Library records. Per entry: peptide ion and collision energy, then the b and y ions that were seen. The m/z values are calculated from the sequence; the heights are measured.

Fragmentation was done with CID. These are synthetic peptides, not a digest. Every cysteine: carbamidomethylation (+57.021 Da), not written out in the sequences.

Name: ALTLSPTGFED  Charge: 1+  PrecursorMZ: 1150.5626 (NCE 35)
410.156 10 y3
486.292 10 b5
583.345 10 b6
665.278 999 y6
684.393 31 b7
741.414 41 b8
752.310 581 y7
865.394 214 y8
888.483 235 b9
966.441 194 y9
1017.525 265 b10
1079.526 20 y10

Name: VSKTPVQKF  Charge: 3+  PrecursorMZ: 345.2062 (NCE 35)
166.086 20 y1
187.108 40 b2
257.155 10 b5 2+
306.689 60 b6 2+
309.684 30 y5 2+
416.250 10 b4
422.240 90 y3
424.255 180 y7 2+
434.766 20 b8 2+
467.771 999 y8 2+
513.303 20 b5
618.361 10 y5
719.409 20 y6

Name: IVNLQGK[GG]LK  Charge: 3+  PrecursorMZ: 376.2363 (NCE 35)
130.602 10 y2 2+
147.113 30 y1
213.160 180 b2
251.671 20 y3 2+
260.197 80 y2
280.182 40 y4 2+
327.203 70 b3
344.211 40 y5 2+
400.753 60 y6 2+
434.256 10 b7 2+
440.287 130 b4
457.775 999 y7 2+
490.798 10 b8 2+
502.335 40 y3
507.309 380 y8 2+
559.356 350 y4
568.345 20 b5
687.415 80 y5

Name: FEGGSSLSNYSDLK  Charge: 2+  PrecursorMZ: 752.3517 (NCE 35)
260.197 140 y2
277.118 210 b2
334.140 40 b3
375.224 60 y3
391.161 40 b4
462.256 200 y4
478.193 50 b5
513.759 30 y9 2+
557.275 20 y10 2+
565.225 40 b6
585.786 10 y11 2+
614.296 240 y12 2+
625.319 170 y5
678.309 190 b7
739.362 220 y6
765.341 20 b8
826.394 999 y7
879.384 40 b9
939.478 330 y8
1026.510 460 y9
1042.448 80 b10
1113.542 190 y10
1129.480 20 b11
1170.564 110 y11
1227.585 929 y12
1244.507 200 b12
1356.628 10 y13
1357.591 70 b13

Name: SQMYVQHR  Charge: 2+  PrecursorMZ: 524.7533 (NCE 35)
175.119 60 y1
216.098 430 b2
270.156 20 y4 2+
312.178 240 y2
347.138 260 b3
351.688 40 y5 2+
417.208 509 y6 2+
437.697 40 b7 2+
440.236 450 y3
481.237 90 y7 2+
510.202 210 b4
539.305 500 y4
609.270 130 b5
702.368 789 y5
737.329 40 b6
833.409 999 y6
874.388 90 b7

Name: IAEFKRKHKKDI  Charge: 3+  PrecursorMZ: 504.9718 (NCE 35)
185.128 30 b2
247.129 20 y2
320.692 20 y5 2+
375.224 20 y3
437.269 100 b7 2+
461.239 140 b4
462.791 30 y7 2+
526.838 40 y8 2+
569.846 60 b9 2+
600.372 150 y9 2+
633.893 140 b10 2+
640.378 50 y5
664.893 420 y10 2+
691.407 210 b11 2+
700.412 999 y11 2+
873.531 20 b7

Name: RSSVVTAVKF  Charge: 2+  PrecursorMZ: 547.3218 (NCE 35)
166.086 20 y1
294.181 180 y2
351.201 30 b7 2+
382.239 20 y7 2+
393.250 30 y3
400.735 30 b8 2+
425.755 10 y8 2+
430.241 20 b4
464.287 130 y4
469.271 20 y9 2+
529.309 200 b5
565.334 20 y5
630.357 50 b6
701.394 270 b7
800.462 999 b8
850.503 20 y8
928.557 60 b9

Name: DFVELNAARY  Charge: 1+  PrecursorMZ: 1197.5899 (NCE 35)
480.257 10 y4
491.214 20 b4
594.299 10 y5
604.298 10 b5
707.383 230 y6
789.378 40 b7
860.415 10 b8
935.495 20 y8
1016.516 120 b9
1082.563 999 y9